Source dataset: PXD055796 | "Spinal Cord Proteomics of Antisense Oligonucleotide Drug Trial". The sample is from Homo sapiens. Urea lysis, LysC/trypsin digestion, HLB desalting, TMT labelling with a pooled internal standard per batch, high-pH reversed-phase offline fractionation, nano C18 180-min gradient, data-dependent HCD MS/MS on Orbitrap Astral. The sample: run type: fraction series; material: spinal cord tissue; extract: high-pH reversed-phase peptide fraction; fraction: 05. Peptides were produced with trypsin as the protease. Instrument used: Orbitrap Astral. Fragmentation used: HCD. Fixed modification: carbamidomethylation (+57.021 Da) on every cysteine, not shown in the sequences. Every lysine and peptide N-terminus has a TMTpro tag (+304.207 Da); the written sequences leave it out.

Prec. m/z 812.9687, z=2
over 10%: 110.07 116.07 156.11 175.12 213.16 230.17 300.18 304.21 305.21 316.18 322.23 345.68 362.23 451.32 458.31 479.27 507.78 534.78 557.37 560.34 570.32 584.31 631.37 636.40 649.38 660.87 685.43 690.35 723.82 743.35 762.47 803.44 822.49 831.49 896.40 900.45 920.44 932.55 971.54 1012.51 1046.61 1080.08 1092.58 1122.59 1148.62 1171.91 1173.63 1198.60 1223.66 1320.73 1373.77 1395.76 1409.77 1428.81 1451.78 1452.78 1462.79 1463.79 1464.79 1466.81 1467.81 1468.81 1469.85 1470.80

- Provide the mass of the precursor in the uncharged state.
  A neutral mass of 1623.923 Da follows from (m/z − 1.00728) × 2.

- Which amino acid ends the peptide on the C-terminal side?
  Arginine, symbol R.

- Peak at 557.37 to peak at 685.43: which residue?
  Between the peaks lies a gap of 128.06, matching glutamine (Q), for which the residue mass is 128.06.

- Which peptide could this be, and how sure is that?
  PCQLHQVIVAR
Estimated confidence: secure, 99%

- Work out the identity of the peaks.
  175.12 y1
110.07 immonium H
557.37 y5
1046.61 y9-NH3
305.21 intact tag
584.31 b7²⁺
803.44 b4
534.78 b6²⁺
458.31 y4
690.35 b3
1223.66 y10
685.43 y6
822.49 y7

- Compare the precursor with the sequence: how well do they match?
  The theoretical m/z is 812.9675, which gives an error of +1.5 ppm.

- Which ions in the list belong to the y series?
  y1, y4, y5, y6, y7 and y10.

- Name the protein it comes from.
  Calpain-2 catalytic subunit (CAPN2, P17655), residues 639 to 649.